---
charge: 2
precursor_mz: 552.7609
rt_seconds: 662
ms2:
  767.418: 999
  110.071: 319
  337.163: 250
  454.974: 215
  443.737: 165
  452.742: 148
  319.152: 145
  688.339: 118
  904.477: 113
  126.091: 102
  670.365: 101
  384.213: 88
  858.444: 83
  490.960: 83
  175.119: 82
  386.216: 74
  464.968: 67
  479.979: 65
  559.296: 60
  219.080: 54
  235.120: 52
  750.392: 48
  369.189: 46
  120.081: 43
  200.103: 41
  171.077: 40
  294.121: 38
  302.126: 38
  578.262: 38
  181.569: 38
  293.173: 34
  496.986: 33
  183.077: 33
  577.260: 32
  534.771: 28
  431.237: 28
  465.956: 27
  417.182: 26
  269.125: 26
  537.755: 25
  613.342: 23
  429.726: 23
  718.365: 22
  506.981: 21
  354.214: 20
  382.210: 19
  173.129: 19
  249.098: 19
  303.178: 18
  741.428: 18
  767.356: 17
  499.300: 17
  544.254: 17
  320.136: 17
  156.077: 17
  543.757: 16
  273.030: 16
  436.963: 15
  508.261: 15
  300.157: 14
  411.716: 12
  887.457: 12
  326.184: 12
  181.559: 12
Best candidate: DMK[+42.0106]EQQQR 0.90
Error: +3.9 ppm
Intensity explained: 14%
Cleavages seen: 6 of 7
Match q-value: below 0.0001
Protein: RNA polymerase-associated protein RTF1 (RTF1, P53064)
Organism: Saccharomyces cerevisiae
Precursor neutral mass: 1103.507 Da
Order taken from the database: D1-M2
Interpreted peaks: {"y5+": 688.339, "immonium K(ac)-NH3": 126.091, "y6+": 858.444, "y1+": 175.119, "y4+": 559.296, "a2+": 219.080, "y3+": 431.237, "b3+": 417.182, "y6++": 429.726, "y2+": 303.178, "prec-H2O++ isotope": 544.254, "prec-H2O++": 543.757}
Probable co-eluting peptide: AQHPGNIPNR, 2+, precursor 552.29. Ions: b2+ 200.103, b3+ 337.163, y3+ 386.216, y4+ 499.300, y5+ 613.342, y6+ 670.365, b7+ 718.365, y7+ 767.418, y8+ 904.477

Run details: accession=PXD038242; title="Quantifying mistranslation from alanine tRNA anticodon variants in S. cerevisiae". The material is from Saccharomyces cerevisiae. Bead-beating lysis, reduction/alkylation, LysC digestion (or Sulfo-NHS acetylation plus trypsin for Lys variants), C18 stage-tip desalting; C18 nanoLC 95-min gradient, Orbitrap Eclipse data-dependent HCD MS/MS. Experimental condition: material: cells; medium: medium lacking leucine and uracil. Protease: trypsin. Recorded with HCD fragmentation (instrument: Orbitrap Eclipse).